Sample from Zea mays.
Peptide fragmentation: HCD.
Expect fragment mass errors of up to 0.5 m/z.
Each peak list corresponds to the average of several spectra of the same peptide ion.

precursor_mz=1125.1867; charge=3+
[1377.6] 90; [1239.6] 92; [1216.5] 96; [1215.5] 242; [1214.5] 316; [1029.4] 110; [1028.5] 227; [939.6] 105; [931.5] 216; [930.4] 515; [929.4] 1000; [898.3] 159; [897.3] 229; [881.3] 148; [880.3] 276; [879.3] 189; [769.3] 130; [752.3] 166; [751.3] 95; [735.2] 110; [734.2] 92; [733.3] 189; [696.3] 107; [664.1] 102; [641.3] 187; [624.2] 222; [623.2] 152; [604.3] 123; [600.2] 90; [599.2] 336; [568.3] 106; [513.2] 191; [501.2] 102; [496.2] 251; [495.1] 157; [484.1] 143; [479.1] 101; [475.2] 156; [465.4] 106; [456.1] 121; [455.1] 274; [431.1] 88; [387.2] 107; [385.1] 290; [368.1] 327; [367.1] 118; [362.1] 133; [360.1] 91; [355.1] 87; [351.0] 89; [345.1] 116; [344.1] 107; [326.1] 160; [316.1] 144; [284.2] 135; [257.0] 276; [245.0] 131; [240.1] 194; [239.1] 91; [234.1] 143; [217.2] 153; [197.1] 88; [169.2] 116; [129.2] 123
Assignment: QQQQQQQPADAEDPFAAN[Deamidated]YGEVPVEEIQSK - possible; QQQQQQQ[Deamidated]PADAEDPFAANYGEVPVEEIQSK - unlikely
Too few site-determining ions to place the modification firmly.
Peak annotations (first sequence):
  929.4 y8
  930.4 y8 iso1
  368.1 b3-NH3
  1214.5 y11
  385.1 b3
  257.0 b2
  880.3 b7-NH3
  496.2 b4-NH3
  1215.5 y11 iso1
  897.3 b7
  1028.5 y9
  624.2 b5-NH3
  513.2 b4
  879.3 b7-H2O
  733.3 y6
  641.3 b5
  752.3 b6-NH3
  898.3 b7 iso1
  495.1 b4-H2O
  475.2 y4
  623.2 b5-H2O
  881.3 b7-NH3 iso1
  234.1 y2
  362.1 y3
  769.3 b6
  604.3 y5
  367.1 b3-H2O or y6 2+
  345.1 y3-NH3
  1029.4 y9 iso1
  344.1 y3-H2O
  465.4 y8 2+
  751.3 b6-H2O
  734.2 y6 iso1
  239.1 b2-H2O
  1377.6 y12